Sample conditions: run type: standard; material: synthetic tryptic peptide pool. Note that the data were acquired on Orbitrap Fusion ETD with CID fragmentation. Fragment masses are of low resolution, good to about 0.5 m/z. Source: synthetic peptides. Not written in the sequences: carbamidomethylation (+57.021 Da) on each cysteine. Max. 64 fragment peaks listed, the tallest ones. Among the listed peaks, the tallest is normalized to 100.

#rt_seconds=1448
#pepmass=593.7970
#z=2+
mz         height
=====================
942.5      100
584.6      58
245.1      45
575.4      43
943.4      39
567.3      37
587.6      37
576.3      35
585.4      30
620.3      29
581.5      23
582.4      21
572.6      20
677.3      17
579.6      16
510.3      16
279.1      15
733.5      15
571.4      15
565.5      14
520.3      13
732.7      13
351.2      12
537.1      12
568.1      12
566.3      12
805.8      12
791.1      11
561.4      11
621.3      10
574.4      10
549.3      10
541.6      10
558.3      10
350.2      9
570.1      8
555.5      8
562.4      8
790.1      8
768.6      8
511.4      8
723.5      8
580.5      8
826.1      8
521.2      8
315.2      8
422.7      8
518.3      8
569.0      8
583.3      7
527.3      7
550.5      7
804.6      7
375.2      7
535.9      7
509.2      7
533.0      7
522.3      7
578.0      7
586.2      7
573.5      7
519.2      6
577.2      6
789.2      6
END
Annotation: [(245.1, "y2"), (510.3, "y5"), (567.3, "y6"), (620.3, "b6"), (677.3, "b7"), (942.5, "b10"), (549.3, "y6-H2O"), (584.6, "p-H2O 2+"), (568.1, "y6 13C"), (621.3, "b6 13C"), (943.4, "b10 13C")]
Peptide call: SHPQGLGPPAPE
Est. probability: 90%
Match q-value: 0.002 | Measured neutral mass: 1185.579 Da